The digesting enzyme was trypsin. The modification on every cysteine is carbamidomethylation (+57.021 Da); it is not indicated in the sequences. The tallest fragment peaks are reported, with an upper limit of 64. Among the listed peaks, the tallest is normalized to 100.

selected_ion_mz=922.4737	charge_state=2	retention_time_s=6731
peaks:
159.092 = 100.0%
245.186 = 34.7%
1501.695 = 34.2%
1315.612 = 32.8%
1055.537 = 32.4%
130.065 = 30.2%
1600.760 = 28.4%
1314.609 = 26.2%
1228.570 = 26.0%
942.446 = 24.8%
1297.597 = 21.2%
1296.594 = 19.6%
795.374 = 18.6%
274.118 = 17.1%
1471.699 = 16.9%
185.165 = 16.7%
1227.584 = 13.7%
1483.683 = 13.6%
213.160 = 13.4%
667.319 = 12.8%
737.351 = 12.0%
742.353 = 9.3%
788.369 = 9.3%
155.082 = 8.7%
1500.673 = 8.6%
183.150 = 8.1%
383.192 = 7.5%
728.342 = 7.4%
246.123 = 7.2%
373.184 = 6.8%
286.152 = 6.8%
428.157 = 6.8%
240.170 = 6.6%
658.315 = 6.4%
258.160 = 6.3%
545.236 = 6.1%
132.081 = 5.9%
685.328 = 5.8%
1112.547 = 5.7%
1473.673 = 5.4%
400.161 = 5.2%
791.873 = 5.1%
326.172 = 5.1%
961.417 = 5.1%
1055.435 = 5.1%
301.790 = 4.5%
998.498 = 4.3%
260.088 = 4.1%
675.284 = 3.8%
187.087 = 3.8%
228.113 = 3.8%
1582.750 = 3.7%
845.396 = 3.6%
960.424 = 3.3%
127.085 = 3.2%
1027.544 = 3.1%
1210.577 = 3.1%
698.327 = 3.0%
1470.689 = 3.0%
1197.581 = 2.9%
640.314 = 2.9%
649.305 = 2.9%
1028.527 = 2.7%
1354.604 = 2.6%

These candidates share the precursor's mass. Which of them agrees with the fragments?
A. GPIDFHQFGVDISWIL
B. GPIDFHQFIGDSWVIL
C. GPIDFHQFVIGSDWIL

B (GPIDFHQFIGDSWVIL).

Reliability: 99%
Peak identities: imm W (159.09), y2 (245.19), b12 isotope (1315.61), b9 (1055.54), b12 (1314.61), b8 (942.45), b12-NH3 (1297.60), b12-H2O (1296.59), b7 (795.37), internal SW (274.12), internal VI-CO (185.17), b11 (1227.58), b13-NH3 (1483.68), internal VI (213.16), b6 (667.32), b2 (155.08), b13 (1500.67), b4 (383.19), internal SW-CO (246.12), internal SWV (373.18), a3 (240.17), b10 (1112.55), internal DFH (400.16), b14-NH3^2 (791.87), internal PID (326.17), internal GDS (260.09), b14-NH3 (1582.75), a2 (127.09), b6-H2O (649.31)